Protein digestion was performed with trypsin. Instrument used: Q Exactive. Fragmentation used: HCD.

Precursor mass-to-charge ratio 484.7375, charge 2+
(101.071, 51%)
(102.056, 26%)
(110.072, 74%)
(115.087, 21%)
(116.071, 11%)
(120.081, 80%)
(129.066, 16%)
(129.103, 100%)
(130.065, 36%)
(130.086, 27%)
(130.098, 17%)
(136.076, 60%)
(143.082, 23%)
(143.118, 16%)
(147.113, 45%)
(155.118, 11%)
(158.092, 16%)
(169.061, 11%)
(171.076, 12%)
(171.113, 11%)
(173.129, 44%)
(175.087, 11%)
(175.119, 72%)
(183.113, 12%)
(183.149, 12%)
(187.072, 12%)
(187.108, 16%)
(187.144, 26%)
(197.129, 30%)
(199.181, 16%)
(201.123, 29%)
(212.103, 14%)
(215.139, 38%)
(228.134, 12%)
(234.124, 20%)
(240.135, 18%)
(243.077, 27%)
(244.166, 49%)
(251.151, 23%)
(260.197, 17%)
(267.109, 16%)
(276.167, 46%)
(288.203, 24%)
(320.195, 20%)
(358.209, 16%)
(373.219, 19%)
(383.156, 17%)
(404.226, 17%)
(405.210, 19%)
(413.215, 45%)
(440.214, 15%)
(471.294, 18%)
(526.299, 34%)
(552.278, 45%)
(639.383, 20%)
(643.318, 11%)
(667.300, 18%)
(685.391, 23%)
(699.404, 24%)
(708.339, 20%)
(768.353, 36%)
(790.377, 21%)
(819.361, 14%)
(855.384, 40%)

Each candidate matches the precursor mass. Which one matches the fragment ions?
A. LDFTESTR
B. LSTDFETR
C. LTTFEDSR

B: LSTDFETR. b and y ions matched to peaks: 3 for A, 8 for B and 3 for C.

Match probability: 0.99
Ion assignments:
* 102.056 = imm(E)
* 120.081 = imm(F)
* 158.092 = y(1)-NH3
* 173.129 = a(2)
* 175.119 = y(1)
* 183.113 = b(2)-H2O
* 201.123 = b(2)
* 276.167 = y(2)
* 405.210 = y(3)
* 552.278 = y(4)
* 667.300 = y(5)
* 768.353 = y(6)
* 855.384 = y(7)